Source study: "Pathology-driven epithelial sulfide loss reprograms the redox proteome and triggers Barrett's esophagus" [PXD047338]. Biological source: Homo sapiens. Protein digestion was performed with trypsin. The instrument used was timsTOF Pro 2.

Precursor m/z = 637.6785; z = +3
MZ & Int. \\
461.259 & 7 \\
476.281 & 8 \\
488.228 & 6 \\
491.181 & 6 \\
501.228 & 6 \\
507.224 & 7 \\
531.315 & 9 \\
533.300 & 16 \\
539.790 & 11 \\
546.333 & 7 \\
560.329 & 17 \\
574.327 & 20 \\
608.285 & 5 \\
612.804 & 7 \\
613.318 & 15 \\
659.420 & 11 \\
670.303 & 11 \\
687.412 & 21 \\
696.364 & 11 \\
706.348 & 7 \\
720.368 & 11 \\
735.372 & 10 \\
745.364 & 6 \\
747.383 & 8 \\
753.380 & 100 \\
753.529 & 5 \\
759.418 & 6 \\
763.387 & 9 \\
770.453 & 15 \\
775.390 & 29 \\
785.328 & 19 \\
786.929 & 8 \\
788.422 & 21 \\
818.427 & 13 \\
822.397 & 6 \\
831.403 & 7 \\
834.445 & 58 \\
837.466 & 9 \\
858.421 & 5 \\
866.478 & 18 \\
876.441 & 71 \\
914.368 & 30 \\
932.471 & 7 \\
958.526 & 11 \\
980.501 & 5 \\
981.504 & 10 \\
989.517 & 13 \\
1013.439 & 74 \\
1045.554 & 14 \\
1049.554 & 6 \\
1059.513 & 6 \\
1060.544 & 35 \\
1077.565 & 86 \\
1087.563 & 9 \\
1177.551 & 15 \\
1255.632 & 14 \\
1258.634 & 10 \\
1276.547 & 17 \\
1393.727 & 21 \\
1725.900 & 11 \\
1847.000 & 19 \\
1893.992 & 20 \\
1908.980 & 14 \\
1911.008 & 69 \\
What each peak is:
461.259: b4
476.281: y4
533.300: y5
574.327: b5
612.804: y11++
659.420: a6
687.412: b6
696.364: y6
735.372: y7-H2O
753.380: y7
770.453: b7-CH4SO
818.427: y15++
834.445: b7
866.478: y8
980.501: y9
1045.554: b9
1060.544: y10-NH3
1077.565: y10
1911.008: precursor
Shortlist: {"FKGQILM[Oxidation]PNIGYGSNKK": "almost certain"}
Molecular formula: C86H139N23O24S
Error: +2.8 ppm
Intensity explained: 45%
Backbone bonds with an ion: 11 of 16
Protein: Large ribosomal subunit protein eL32 (RPL32, P62910)
Position in protein: 49-65
Order taken from the database: F1-K2, G3-Q4, S14-K17